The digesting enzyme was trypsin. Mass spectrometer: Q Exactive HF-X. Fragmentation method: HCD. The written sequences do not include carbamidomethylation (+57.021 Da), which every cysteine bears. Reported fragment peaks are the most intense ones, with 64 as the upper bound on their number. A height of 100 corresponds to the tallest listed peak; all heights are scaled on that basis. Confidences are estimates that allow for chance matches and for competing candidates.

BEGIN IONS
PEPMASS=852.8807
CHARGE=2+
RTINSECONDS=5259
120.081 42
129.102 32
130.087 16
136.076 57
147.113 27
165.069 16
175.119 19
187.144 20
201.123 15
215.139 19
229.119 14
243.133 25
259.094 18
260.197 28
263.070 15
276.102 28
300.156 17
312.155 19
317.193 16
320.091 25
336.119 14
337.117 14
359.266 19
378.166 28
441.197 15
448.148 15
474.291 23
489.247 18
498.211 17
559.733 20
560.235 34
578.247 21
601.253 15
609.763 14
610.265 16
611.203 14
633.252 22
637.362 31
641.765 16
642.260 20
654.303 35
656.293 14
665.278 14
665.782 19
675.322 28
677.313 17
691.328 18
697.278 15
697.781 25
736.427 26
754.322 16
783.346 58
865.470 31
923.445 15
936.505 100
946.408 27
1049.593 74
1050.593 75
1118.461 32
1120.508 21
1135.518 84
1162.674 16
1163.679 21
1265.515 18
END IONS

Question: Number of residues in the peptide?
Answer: It has 15 residues.

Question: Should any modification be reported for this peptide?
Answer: Yes, this peptide has cyclisation to pyroglutamate on the N-terminus.

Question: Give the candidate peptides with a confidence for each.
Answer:
  [-17.0265]-QSLEEPDTFWGDAAR | 0.99

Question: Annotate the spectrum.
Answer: 175.119 -> y(1) | 317.193 -> y(3) | 489.247 -> y(5) | 675.322 -> y(6) | 923.445 -> y(8) | 1135.518 -> y(10) | 312.155 -> b(3) | 441.197 -> b(4) | 120.081 -> Imm-F
Probable co-eluting peptide: M[+15.9949]VHNGVEYGDM[+15.9949]QLIAEVYDVLK (3+), giving 147.113 -> y(1) | 260.197 -> y(2) | 359.266 -> y(3) | 474.291 -> y(4) | 498.211 -> b(4) | 654.303 -> b(6) | 736.427 -> y(6) | 783.346 -> b(7) | 865.470 -> y(7) | 936.505 -> y(8) | 946.408 -> b(8) | 1049.593 -> y(9) | 1118.461 -> b(10) | 1162.674 -> y(10)